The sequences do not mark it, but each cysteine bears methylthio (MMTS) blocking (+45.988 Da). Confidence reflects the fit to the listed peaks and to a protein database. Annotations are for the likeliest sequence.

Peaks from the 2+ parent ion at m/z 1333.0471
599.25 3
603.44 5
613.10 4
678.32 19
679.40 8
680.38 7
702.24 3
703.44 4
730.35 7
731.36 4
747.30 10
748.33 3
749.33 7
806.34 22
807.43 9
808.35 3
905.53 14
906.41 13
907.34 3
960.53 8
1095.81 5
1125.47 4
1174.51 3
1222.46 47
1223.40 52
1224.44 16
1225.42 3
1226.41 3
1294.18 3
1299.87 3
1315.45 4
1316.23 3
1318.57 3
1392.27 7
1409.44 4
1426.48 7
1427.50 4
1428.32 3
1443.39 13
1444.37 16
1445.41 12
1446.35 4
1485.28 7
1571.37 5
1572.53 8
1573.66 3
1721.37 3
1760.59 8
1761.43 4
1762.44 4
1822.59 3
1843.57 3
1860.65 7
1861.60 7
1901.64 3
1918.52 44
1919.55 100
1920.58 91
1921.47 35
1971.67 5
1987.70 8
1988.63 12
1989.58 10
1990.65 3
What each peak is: y6 (678.32); y6 M+1 (679.40); b7-NH3 (730.35); b7 (747.30); b7 M+1 (748.33); y7 (749.33); y8 (806.34); y8 M+1 (807.43); y9 (905.53); y11 (1125.47); y12 (1222.46); y13-NH3 (1318.57); b13-NH3 (1426.48); b13-NH3 M+1 (1427.50); b13 (1443.39); b16 (1760.59); b16 M+1 (1761.43); y18-NH3 (1901.64); y18 (1918.52); b19 (1987.70); b19 M+1 (1988.63)
Call: CDVINGVPTCSCLPGYVGAPLSGCR
Match confidence: 90%
Modified residues: only the fixed ones
Formula: C108H177N29O33S8
Mass error: -1.2 ppm
Matched intensity: 34%
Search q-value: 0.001
From protein: EGF-like domain-containing protein (BEMITA_LOCUS4861, A0A9P0C472)
Location: 163-187
Observed mass: 2664.080 Da
Order taken from the database: C1-V7, P8-L13, G15-Y16, P20-R25

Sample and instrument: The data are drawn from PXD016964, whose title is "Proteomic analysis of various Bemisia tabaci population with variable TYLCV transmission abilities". In terms of species, the sample is from Bemisia tabaci. Digestion was done with trypsin. Instrument for these spectra: LTQ Orbitrap Velos. MS2 resolution: low (0.5 m/z tolerance).